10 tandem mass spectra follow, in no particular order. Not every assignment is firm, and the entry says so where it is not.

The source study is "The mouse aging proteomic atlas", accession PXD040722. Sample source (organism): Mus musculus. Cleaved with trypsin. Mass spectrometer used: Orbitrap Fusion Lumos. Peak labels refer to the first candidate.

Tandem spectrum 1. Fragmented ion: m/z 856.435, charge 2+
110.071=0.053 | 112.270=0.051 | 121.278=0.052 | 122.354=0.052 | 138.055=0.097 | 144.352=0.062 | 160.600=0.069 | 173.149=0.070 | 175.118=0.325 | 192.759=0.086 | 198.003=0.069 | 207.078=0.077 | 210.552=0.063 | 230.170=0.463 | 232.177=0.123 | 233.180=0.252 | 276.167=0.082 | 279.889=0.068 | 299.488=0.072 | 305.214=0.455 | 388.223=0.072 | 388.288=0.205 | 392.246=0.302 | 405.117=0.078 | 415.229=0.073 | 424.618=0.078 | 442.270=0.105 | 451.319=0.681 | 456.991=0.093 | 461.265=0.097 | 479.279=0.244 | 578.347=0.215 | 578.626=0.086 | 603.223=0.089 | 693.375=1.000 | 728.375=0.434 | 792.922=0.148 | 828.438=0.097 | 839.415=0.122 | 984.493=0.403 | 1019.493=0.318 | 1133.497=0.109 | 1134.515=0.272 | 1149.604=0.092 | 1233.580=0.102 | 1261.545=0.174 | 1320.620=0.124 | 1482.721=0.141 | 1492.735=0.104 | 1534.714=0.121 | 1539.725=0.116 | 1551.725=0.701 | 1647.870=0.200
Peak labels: whole tag = 305.214; b1 = 392.246; y1 = 451.319; b2-H2O = 461.265; b2 = 479.279; b3 = 578.347; b4 = 693.375; y3 = 728.375; y4-NH3 = 839.415; b6 = 984.493; y5 = 1019.493; b7 = 1133.497; y6 = 1134.515; y7 = 1233.580; b8 = 1261.545; y8 = 1320.620
Best match: [+304.2071]-SSVDYQC[+45.9877]QK[+304.2071]
Estimated probability: 90%

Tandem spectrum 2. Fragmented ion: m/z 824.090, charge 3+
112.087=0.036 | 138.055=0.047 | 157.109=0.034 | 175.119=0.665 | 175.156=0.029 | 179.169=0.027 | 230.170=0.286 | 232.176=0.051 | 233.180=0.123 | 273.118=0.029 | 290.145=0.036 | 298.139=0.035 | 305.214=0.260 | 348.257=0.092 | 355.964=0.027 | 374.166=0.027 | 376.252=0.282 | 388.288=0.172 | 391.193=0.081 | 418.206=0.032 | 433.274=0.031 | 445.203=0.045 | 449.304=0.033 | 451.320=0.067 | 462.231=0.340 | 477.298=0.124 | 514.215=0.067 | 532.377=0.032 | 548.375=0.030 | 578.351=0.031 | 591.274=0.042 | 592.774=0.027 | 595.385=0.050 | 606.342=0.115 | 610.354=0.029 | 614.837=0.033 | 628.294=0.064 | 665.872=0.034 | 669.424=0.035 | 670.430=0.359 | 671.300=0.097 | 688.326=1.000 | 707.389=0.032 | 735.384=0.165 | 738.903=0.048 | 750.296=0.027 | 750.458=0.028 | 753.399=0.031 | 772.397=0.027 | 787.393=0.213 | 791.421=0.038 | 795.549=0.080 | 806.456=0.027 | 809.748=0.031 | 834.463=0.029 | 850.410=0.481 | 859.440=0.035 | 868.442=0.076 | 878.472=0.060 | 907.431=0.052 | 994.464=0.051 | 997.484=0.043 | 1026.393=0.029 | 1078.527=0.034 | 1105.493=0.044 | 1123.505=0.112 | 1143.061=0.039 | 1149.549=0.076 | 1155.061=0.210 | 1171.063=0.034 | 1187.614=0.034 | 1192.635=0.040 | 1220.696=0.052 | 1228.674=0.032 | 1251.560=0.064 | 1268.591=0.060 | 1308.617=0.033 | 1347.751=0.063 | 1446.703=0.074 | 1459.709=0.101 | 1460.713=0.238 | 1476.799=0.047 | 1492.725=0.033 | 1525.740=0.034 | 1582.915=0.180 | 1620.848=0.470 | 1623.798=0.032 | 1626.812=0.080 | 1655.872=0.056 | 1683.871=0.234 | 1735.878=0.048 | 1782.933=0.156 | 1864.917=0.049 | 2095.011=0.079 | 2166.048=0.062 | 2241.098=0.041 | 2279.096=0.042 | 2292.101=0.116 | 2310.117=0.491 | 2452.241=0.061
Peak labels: immonium R-NH3 = 112.087; y1-H2O = 157.109; y1 = 175.119; y2-NH3 = 273.118; y2 = 290.145; int PEA = 298.139; whole tag = 305.214; a1 = 348.257; y3-NH3 = 374.166; b1 = 376.252; y3 = 391.193; y4-NH3 = 445.203; a2 = 449.304; y4 = 462.231; b2 = 477.298; int PEATN(+0.98) = 514.215; int K(+304.21)V = 532.377; a3 = 578.351; y5 = 591.274; b3 = 606.342; y8++ = 610.354; y9-NH3++ = 665.872; y6-NH3 = 671.300; y6 = 688.326; a4 = 707.389; b4 = 735.384; y10++ = 738.903; y7 = 787.393; b5 = 850.410; y13-H2O++ = 859.440; y13++ = 868.442; b6 = 907.431; b7 = 994.464; y15++ = 997.484; b8-H2O = 1105.493; b8 = 1123.505; b9 = 1251.560; y9 = 1347.751; y10 = 1476.799; y12 = 1620.848; a10 = 1655.872; b10 = 1683.871; y13 = 1735.878; b11 = 1782.933; y14 = 1864.917; y16 = 2095.011; b16-NH3 = 2279.096
Best match: (+304.21)-ATEEDGSEQK(+304.21)VPEATN(+0.98)R
Estimated probability: 99%
Molecular formula: C90[13C]14H170N24[15N]4O40
Calculated mass: 2469.2480 Da
Organism: Mus musculus

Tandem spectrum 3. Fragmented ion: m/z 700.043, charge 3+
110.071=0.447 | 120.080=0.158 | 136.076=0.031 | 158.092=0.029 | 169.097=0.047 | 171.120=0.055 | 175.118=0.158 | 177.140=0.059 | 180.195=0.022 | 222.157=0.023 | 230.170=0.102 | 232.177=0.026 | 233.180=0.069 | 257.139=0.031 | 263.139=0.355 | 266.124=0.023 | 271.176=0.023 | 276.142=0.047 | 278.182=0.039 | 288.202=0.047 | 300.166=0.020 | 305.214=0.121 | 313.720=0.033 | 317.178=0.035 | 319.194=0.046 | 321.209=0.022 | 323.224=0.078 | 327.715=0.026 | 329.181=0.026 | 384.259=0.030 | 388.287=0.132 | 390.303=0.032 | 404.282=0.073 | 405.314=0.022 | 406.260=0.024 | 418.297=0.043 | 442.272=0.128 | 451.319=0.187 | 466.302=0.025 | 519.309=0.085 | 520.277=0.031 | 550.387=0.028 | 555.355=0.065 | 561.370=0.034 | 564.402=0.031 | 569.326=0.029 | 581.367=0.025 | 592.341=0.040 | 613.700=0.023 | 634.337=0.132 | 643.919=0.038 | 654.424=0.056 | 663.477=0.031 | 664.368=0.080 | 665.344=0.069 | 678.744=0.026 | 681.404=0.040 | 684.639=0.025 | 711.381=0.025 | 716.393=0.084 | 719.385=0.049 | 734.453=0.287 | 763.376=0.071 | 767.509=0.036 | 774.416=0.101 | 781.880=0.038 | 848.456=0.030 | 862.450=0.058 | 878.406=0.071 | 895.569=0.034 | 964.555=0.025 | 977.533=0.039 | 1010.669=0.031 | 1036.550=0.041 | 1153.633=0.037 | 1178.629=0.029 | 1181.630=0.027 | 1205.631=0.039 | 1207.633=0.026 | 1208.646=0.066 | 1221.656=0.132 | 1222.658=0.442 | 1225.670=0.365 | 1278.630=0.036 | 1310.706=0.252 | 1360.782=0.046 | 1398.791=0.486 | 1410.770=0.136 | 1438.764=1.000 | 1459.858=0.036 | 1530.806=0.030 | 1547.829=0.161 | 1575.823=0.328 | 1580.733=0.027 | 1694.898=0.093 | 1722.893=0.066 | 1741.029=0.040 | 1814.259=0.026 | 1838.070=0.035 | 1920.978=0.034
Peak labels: immonium H = 110.071; immonium F = 120.080; y2 = 263.139; whole tag = 305.214; b1 = 404.282; b2 = 519.309; b3 = 634.337; b4 = 763.376; b5 = 878.406; b6 = 1310.706; a7 = 1410.770; b7 = 1438.764; a8 = 1547.829; b8 = 1575.823; a9 = 1694.898; b9 = 1722.893
Best match: (+304.21)-VDDEDK(+304.21)QHFIPF
Estimated probability: 99%
Molecular formula: C84[13C]14H146N18[15N]4O28
Calculated mass: 2097.1028 Da
Organism: Mus musculus
Termini: one end was not made by the enzyme

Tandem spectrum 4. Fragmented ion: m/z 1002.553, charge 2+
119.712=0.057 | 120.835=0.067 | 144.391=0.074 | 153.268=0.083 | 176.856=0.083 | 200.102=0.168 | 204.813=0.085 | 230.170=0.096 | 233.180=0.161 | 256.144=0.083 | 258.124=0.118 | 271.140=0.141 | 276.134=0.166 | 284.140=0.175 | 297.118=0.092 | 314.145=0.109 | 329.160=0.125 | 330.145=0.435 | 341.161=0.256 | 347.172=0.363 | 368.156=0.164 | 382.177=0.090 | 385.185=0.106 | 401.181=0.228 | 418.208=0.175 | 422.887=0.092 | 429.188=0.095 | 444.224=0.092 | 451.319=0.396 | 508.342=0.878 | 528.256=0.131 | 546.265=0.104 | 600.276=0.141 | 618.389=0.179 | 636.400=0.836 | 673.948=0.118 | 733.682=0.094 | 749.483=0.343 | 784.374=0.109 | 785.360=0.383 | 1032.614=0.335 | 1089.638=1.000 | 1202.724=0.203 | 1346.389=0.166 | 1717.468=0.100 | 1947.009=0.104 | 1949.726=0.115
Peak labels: int AQ = 200.102; int PW-CO = 256.144; b2-H2O = 258.124; int AAQ = 271.140; b2 = 276.134; int PW = 284.140; int QAN = 314.145; b3-H2O = 329.160; b3-NH3 = 330.145; int GPW = 341.161; b3 = 347.172; int AQAN = 385.185; b4-NH3 = 401.181; b4 = 418.208; y1 = 451.319; y2 = 508.342; b5-H2O = 528.256; b5 = 546.265; b6-NH3 = 600.276; y3-H2O = 618.389; y3 = 636.400; y4 = 749.483; b8-H2O = 784.374; b8-NH3 = 785.360; y6 = 1032.614; y7 = 1089.638; y8 = 1202.724
Best match: QFAAQANAIGPWIQGK(+304.21)
Estimated probability: 99%
Molecular formula: C86[13C]7H143N23[15N]2O24
Calculated mass: 2003.0913 Da
Organism: Mus musculus

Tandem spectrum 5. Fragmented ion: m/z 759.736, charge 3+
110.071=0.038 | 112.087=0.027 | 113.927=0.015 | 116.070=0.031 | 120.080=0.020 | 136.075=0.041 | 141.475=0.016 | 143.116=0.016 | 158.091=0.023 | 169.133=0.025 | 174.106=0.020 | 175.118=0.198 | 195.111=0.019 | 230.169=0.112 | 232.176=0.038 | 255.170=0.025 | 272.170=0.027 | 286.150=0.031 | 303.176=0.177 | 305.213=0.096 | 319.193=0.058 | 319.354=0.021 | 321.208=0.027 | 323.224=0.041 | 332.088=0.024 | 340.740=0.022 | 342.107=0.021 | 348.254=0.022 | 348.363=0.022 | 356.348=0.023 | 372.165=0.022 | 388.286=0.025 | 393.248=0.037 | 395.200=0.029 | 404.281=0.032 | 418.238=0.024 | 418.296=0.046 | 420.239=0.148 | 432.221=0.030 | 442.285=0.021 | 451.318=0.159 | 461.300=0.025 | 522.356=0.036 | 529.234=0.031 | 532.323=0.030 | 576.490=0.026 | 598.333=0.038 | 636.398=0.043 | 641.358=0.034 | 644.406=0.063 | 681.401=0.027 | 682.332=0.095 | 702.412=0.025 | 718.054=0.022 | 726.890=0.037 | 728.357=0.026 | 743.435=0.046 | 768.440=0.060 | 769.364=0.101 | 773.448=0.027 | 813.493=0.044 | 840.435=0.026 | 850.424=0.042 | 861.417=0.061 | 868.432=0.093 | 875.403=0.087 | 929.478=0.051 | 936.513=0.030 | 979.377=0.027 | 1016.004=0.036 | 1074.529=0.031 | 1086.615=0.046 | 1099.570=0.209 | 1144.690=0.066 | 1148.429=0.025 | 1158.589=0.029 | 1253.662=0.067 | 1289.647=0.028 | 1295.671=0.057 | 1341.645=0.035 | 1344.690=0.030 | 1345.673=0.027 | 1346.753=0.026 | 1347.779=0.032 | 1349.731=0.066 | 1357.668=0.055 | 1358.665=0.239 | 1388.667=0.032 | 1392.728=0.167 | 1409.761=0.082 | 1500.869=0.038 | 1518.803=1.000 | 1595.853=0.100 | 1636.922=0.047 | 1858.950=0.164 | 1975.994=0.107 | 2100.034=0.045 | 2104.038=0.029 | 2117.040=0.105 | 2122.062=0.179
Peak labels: immonium R-NH3 = 112.087; immonium F = 120.080; y1-NH3 = 158.091; y1 = 175.118; y2-NH3 = 286.150; y2 = 303.176; whole tag = 305.213; int VPPV = 393.248; b1 = 420.239; y3 = 432.221; y4-NH3 = 529.234; b3 = 682.332; b4 = 769.364; a5 = 840.435; b5-H2O = 850.424; y6 = 861.417; b5 = 868.432; y15++ = 929.478; y10-NH3 = 1295.671; y11-NH3 = 1392.728; y11 = 1409.761; y13 = 1595.853
Best match: (+304.21)-DFDSVPPVVRW(+15.99)LNEQR
Estimated probability: 70%

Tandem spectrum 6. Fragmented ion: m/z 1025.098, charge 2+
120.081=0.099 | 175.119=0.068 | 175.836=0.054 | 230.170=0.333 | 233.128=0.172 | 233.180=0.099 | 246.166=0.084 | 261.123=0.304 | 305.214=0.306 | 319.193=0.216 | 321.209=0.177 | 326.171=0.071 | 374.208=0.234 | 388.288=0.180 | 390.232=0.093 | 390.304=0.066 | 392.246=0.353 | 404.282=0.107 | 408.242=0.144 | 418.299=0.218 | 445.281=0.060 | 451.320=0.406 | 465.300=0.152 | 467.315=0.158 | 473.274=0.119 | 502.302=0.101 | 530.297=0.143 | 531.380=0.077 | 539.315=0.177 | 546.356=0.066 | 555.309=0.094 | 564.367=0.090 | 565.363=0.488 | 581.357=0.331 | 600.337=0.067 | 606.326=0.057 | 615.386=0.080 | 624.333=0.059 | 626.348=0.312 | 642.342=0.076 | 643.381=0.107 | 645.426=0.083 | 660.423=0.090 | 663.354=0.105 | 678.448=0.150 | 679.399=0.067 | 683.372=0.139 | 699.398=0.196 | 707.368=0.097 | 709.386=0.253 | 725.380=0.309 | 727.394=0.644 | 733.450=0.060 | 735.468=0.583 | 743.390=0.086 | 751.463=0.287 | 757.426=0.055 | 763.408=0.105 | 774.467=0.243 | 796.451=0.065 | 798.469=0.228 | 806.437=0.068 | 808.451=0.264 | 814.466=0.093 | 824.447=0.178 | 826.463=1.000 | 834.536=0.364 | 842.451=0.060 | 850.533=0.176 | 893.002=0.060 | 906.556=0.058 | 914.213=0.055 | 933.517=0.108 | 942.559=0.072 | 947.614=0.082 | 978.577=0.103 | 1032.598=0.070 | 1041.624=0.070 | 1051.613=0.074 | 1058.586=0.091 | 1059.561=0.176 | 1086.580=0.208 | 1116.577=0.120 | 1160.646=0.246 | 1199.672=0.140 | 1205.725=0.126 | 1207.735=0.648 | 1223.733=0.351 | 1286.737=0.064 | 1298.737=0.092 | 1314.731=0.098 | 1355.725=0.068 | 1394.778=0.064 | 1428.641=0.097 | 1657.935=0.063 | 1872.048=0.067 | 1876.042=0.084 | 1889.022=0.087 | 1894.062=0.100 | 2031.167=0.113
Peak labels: nothing assigned
Best match: unidentified

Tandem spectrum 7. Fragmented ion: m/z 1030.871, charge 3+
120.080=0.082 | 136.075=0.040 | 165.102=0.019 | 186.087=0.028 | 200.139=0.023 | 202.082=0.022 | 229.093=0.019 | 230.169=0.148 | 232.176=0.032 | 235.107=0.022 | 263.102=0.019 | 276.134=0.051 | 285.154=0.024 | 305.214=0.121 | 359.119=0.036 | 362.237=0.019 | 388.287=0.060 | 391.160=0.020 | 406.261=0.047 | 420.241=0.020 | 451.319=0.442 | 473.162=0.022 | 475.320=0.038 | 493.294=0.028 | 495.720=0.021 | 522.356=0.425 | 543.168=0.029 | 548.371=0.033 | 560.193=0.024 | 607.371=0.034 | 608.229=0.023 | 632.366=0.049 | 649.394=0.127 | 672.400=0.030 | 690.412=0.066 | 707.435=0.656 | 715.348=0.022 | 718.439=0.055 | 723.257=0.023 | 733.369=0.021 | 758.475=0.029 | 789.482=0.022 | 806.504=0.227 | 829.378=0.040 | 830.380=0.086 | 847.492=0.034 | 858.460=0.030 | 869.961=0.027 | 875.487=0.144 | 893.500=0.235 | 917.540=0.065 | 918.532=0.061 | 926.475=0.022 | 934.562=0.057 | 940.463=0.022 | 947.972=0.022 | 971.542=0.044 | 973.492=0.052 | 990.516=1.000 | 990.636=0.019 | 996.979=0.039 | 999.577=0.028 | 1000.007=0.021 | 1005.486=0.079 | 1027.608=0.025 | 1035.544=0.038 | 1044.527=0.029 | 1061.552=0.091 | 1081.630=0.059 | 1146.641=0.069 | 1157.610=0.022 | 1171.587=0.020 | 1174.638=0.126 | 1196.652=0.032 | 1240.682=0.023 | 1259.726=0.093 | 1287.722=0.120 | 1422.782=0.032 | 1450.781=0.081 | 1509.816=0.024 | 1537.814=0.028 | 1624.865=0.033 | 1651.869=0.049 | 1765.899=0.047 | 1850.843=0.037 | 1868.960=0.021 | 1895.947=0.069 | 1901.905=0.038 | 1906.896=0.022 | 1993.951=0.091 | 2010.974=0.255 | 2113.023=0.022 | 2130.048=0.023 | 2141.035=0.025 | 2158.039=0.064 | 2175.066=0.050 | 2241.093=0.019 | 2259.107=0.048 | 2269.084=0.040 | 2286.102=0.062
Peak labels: immonium F = 120.080; immonium Y = 136.075; int GQ = 186.087; int SN = 202.082; int NN = 229.093; int DF-CO = 235.107; int DF = 263.102; int FQ = 276.134; int QVG = 285.154; whole tag = 305.214; int NED = 359.119; int DFQ = 391.160; b1 = 406.261; y1 = 451.319; int NNED = 473.162; b2 = 493.294; y2 = 522.356; b3-NH3 = 632.366; b3 = 649.394; y4-NH3 = 690.412; y4 = 707.435; y5-NH3 = 789.482; y5 = 806.504; a5 = 847.492; b5-NH3 = 858.460; b5 = 875.487; y6-NH3 = 917.540; y6 = 934.562; b14++ = 947.972; b6-NH3 = 973.492; b6 = 990.516; b15-NH3++ = 996.979; b15++ = 1005.486; b7-NH3 = 1044.527; b7 = 1061.552; y7 = 1081.630; a8 = 1146.641; b8-NH3 = 1157.610; b8 = 1174.638; y8 = 1196.652; a9 = 1259.726; b9 = 1287.722; a10 = 1422.782; b10 = 1450.781; a11 = 1509.816; b11 = 1537.814; b12 = 1651.869; b13 = 1765.899
Best match: (+304.21)-TSRPEN(+0.98)AIIYSNNEDFQVGQAK(+304.21)
Estimated probability: 99%
Molecular formula: C122[13C]14H214N32[15N]4O45
Calculated mass: 3089.5915 Da
Organism: Mus musculus

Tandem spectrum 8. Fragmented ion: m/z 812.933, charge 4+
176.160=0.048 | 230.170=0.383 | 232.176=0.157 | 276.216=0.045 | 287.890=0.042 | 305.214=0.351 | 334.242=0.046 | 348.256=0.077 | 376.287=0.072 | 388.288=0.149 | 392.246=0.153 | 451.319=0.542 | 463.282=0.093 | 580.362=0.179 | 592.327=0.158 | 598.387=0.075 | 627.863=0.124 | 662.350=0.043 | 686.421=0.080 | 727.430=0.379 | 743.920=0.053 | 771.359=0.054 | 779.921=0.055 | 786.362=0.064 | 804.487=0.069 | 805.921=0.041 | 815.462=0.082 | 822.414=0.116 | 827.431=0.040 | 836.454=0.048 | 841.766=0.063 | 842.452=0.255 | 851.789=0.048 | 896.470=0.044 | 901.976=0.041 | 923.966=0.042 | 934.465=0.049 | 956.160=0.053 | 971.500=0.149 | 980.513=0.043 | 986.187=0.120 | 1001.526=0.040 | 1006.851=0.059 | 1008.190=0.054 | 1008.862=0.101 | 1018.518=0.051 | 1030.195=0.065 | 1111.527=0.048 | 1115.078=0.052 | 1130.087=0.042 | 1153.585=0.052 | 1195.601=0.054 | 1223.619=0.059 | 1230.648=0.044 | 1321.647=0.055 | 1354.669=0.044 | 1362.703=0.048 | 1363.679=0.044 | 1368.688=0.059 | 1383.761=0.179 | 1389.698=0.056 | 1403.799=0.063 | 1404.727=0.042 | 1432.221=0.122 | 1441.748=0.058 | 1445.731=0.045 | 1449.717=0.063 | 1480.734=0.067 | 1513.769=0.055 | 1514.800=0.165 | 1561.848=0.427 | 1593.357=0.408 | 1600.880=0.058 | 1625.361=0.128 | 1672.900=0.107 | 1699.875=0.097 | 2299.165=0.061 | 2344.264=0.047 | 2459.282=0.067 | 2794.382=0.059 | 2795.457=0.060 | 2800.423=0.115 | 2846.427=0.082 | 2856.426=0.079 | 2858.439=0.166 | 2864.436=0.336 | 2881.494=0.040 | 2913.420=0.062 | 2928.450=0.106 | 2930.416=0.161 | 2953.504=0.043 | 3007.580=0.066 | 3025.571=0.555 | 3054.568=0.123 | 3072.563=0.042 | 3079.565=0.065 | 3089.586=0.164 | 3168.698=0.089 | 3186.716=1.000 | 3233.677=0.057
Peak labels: whole tag = 305.214; b1 = 392.246; y1 = 451.319; b2 = 463.282; y2 = 580.362; b3 = 592.327; b6++ = 627.863; y3 = 727.430; b5 = 822.414; b7 = 1383.761; b8 = 1514.800
Best match: (+304.21)-SAETEK(+304.21)EMAN(+0.98)MK(+304.21)EEFEK(+304.21)
Estimated probability: 80%
Next best: (+304.21)-SAETEK(+304.21)EMANMK(+304.21)EEFEK(+304.21) with an M+1 precursor - 10%
Either deamidation, or the instrument picked a heavier isotope.
Organism: Mus musculus

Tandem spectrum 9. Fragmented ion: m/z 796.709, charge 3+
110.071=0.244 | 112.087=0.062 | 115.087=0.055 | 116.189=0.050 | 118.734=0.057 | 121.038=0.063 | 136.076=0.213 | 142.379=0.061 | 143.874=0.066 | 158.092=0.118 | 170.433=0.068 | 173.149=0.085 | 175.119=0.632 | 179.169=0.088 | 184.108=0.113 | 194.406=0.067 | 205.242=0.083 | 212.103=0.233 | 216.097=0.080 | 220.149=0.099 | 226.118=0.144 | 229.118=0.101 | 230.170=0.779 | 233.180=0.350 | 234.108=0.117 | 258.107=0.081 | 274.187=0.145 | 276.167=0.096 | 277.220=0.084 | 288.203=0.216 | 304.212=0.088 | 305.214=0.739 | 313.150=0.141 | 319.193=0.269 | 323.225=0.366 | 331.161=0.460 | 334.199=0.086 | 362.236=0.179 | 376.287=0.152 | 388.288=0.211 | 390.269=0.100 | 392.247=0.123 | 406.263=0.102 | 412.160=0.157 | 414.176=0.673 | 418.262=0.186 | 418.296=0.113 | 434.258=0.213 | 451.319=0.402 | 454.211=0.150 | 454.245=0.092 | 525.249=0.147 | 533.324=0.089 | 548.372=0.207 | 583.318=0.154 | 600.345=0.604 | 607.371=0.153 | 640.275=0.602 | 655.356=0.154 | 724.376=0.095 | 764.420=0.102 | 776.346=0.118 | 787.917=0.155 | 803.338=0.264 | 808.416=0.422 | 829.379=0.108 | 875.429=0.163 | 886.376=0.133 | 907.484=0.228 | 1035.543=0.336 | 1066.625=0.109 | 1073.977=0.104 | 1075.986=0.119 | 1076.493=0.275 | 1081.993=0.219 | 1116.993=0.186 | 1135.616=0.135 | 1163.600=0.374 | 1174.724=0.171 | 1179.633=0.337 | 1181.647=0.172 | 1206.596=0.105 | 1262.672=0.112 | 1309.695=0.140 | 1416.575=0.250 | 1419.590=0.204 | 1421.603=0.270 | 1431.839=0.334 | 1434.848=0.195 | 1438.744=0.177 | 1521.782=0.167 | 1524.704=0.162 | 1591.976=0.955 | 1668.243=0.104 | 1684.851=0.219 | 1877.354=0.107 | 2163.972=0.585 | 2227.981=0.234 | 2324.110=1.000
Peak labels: immonium R-NH3 = 112.087; immonium Y = 136.076; y1-NH3 = 158.092; y1 = 175.119; y2 = 276.167; whole tag = 305.214; b1 = 454.211; b2 = 525.249; y5-NH3 = 583.318; y5 = 600.345; b3 = 640.275; y8++ = 655.356; b4 = 803.338; b9-NH3++ = 886.376; y7 = 1181.647; y8 = 1309.695; y9 = 1438.744; y10-CH4SO = 1521.782; y11-CH4SO = 1684.851
Best match: [+304.2071]-C[+45.9877]ADYM[+15.9949]EQC[+45.9877]K[+304.2071]PQVTR
Estimated probability: 90%
Organism: Mus musculus

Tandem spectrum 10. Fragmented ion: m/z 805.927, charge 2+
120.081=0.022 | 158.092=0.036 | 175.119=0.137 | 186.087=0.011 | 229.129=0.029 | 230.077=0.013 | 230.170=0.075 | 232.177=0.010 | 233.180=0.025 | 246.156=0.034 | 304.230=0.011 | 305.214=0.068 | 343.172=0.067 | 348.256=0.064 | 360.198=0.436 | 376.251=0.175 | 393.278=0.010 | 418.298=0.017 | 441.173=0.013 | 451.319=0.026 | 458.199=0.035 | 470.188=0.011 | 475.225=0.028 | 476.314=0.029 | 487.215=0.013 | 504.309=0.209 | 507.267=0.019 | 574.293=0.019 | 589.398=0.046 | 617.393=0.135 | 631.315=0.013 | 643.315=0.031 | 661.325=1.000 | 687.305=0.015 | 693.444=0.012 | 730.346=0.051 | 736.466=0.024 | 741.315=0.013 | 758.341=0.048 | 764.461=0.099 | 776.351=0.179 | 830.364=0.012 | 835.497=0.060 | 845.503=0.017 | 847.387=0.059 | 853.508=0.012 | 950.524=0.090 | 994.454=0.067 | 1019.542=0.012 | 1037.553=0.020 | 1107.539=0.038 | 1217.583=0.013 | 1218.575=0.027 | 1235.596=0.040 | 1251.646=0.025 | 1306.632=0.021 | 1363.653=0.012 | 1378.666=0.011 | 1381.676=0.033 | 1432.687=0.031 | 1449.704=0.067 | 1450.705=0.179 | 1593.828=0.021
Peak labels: immonium F = 120.081; y1-NH3 = 158.092; y1 = 175.119; int NA = 186.087; y2-NH3 = 229.129; int DN = 230.077; y2 = 246.156; whole tag = 305.214; y3-NH3 = 343.172; a1 = 348.256; y3 = 360.198; b1 = 376.251; y4-NH3 = 458.199; y4 = 475.225; a2 = 476.314; b2 = 504.309; y5 = 574.293; a3 = 589.398; b3 = 617.393; y6-H2O = 643.315; y6 = 661.325; a4 = 736.466; y7-H2O = 758.341; b4 = 764.461; y7 = 776.351; y8-NH3 = 830.364; b5 = 835.497; y8 = 847.387; b6 = 950.524; y9 = 994.454; b7-H2O = 1019.542; b7 = 1037.553; y10 = 1107.539; y11-H2O = 1217.583; y11-NH3 = 1218.575; y11 = 1235.596; b9 = 1251.646
Best match: (+304.21)-AQIFAN(+0.98)SVDNAR
Estimated probability: 99%
Molecular formula: C63[13C]7H112N18[15N]2O23
Calculated mass: 1609.8385 Da
Organism: Mus musculus